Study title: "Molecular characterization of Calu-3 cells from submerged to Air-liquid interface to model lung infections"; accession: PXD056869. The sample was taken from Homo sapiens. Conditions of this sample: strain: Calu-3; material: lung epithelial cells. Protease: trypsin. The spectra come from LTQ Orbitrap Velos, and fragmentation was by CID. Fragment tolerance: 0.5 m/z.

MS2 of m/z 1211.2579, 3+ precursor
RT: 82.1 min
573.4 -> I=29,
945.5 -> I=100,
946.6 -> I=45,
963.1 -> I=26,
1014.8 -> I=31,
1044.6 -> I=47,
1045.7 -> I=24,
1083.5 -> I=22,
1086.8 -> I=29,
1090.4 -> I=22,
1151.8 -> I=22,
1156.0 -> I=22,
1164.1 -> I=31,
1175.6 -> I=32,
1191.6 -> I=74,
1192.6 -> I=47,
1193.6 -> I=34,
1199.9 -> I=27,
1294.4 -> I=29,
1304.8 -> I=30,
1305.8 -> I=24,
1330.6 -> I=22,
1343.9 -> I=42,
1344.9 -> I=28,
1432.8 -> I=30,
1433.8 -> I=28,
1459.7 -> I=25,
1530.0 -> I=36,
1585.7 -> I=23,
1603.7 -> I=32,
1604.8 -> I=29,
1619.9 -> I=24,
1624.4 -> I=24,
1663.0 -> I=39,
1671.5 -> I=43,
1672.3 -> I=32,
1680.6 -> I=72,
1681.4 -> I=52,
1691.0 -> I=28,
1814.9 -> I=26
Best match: YLC(cam)GAHSDGQLQEGSPIQAWQ(deam)LFVNEESTIPR
Posterior probability: 35%
Not ruled out: YLC(cam)GAHSDGQLQEGSPIQAWQLFVNEESTIPR isolated at M+1 - 25%; YLC(cam)GAHSDGQLQEGSPIQAWQLFVN(deam)EESTIPR - 20%
Measured neutral mass: 3630.752 Da
Matched peaks (top candidate):
573.4 -> I=29 = y5,
945.5 -> I=100 = y8,
946.6 -> I=45 = y8+i,
963.1 -> I=26 = ?,
1014.8 -> I=31 = ?,
1044.6 -> I=47 = y9,
1045.7 -> I=24 = y9+i,
1083.5 -> I=22 = ?,
1086.8 -> I=29 = ?,
1090.4 -> I=22 = ?,
1151.8 -> I=22 = y20^2,
1156.0 -> I=22 = ?,
1164.1 -> I=31 = ?,
1175.6 -> I=32 = ?,
1191.6 -> I=74 = y10,
1192.6 -> I=47 = y10+i,
1193.6 -> I=34 = ?,
1199.9 -> I=27 = ?,
1294.4 -> I=29 = b23^2,
1304.8 -> I=30 = y11,
1305.8 -> I=24 = y11+i,
1330.6 -> I=22 = b12,
1343.9 -> I=42 = ?,
1344.9 -> I=28 = ?,
1432.8 -> I=30 = ?,
1433.8 -> I=28 = y12,
1459.7 -> I=25 = b13,
1530.0 -> I=36 = ?,
1585.7 -> I=23 = b15-H2O,
1603.7 -> I=32 = b15,
1604.8 -> I=29 = b15+i,
1619.9 -> I=24 = y13,
1624.4 -> I=24 = b29^2,
1663.0 -> I=39 = ?,
1671.5 -> I=43 = ?,
1672.3 -> I=32 = ?,
1680.6 -> I=72 = b30^2,
1681.4 -> I=52 = ?,
1691.0 -> I=28 = y14,
1814.9 -> I=26 = ?